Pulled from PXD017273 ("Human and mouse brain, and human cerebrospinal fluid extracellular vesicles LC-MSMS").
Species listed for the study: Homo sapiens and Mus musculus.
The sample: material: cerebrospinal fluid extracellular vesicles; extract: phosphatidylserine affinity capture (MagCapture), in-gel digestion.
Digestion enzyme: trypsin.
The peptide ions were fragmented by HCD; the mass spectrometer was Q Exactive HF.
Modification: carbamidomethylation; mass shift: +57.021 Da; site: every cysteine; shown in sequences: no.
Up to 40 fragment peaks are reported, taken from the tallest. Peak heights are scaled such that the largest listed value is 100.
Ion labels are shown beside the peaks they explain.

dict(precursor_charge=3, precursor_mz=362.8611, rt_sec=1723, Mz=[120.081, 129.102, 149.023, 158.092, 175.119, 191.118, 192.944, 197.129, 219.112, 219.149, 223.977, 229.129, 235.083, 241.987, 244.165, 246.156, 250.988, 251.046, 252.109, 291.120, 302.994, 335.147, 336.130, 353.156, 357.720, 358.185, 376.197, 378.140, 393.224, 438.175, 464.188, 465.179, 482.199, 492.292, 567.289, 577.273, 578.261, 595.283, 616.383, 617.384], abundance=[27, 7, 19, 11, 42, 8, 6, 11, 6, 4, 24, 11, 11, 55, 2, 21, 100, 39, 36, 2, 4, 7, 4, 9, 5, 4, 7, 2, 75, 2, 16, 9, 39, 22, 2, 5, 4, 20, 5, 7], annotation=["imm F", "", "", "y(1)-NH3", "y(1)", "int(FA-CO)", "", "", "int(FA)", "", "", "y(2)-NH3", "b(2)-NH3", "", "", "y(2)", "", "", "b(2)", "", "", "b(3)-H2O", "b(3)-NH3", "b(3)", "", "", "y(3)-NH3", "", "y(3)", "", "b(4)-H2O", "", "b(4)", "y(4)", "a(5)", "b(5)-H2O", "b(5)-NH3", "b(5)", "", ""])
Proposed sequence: NHTEIVFAR
Reliability: very high, 99%
PTMs: none
Formula: C48H75N15O14
Share of listed intensity explained: 55%
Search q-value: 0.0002
Residues the ladder does not order: N1-H2